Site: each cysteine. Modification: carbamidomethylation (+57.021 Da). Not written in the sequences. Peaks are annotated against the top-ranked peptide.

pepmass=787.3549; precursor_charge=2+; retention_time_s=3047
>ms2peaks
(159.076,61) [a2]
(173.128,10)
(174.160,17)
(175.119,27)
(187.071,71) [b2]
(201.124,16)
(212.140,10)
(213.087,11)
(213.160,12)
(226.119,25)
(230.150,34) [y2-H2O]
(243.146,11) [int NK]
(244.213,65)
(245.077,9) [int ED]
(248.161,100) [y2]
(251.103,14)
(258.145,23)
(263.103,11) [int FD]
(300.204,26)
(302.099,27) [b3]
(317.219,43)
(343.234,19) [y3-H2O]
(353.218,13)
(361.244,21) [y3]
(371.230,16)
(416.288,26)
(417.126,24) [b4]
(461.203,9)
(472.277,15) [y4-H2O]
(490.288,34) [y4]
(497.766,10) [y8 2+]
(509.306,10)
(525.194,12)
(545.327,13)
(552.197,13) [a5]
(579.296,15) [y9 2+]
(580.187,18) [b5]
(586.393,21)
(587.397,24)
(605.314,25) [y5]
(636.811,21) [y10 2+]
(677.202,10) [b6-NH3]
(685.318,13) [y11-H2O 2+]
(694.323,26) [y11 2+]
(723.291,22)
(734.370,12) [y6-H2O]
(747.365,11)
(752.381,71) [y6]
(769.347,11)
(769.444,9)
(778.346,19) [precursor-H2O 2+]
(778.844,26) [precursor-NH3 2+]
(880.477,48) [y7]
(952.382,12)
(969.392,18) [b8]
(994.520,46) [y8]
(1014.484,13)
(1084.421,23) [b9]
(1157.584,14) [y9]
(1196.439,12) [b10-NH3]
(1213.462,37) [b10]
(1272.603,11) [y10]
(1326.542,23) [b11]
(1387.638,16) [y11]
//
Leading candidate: GEDDYNKFDELTK
Conf.: 0.99
Mods: none
Chemical formula: C68H100N16O27
Monoisotopic mass: 1572.6944 Da
Precursor error: +0.5 ppm
Explained intensity: 65%
Cleavages seen: 10 of 12
Source protein: Uncharacterized protein (EHI_024530, C4M0J5)
Residues: 318-330
Taxon: Entamoeba histolytica
Order not shown by the fragments: G1-E2, T12-K13

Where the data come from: The sample was sourced from Entamoeba histolytica HM-1:IMSS. Sample conditions: strain: HM-1:IMSS; material: trophozoites; genotype: HA-EhRacM overexpression; treatment: DSP crosslinking; medium: BIS medium; extract: anti-HA co-immunoprecipitation eluate. The peptides come from proteins digested with trypsin. Instrument | Orbitrap Fusion Lumos.